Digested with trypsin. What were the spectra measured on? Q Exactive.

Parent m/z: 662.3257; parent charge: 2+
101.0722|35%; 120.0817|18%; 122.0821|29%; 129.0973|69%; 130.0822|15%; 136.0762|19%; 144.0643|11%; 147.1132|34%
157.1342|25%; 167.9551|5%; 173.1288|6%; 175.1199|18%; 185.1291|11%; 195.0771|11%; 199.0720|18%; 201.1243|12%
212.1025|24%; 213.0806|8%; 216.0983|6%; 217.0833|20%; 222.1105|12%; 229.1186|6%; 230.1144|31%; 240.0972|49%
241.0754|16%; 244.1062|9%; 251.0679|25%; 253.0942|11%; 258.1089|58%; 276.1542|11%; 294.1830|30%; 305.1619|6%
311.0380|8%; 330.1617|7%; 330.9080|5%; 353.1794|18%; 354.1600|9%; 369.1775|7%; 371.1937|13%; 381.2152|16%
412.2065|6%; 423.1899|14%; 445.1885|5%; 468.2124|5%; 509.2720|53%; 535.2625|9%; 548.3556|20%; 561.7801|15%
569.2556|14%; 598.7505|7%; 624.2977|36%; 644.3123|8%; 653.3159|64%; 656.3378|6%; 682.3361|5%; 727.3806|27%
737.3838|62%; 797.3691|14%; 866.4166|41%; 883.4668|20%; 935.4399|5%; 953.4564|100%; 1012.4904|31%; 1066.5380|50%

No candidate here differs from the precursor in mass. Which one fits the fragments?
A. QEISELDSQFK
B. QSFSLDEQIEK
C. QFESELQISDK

Answer: A (QEISELDSQFK).

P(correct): 99%
Assignments:
953.4564: y8
653.3159: parent-H2O++
737.3838: y6
258.1089: b2
509.2720: y4
1066.5380: y9
240.0972: b2-H2O
866.4166: y7
624.2977: y5
101.0722: a1
147.1132: y1
230.1144: a2
294.1830: y2
217.0833: int. SE
120.0817: immonium F
353.1794: b3-H2O
199.0720: int. SE-H2O
569.2556: b5-H2O
797.3691: b7-H2O
371.1937: b3
201.1243: int. IS
216.0983: int. SQ
229.1186: int. LD
173.1288: int. IS-CO
935.4399: y8-H2O
682.3361: b6-H2O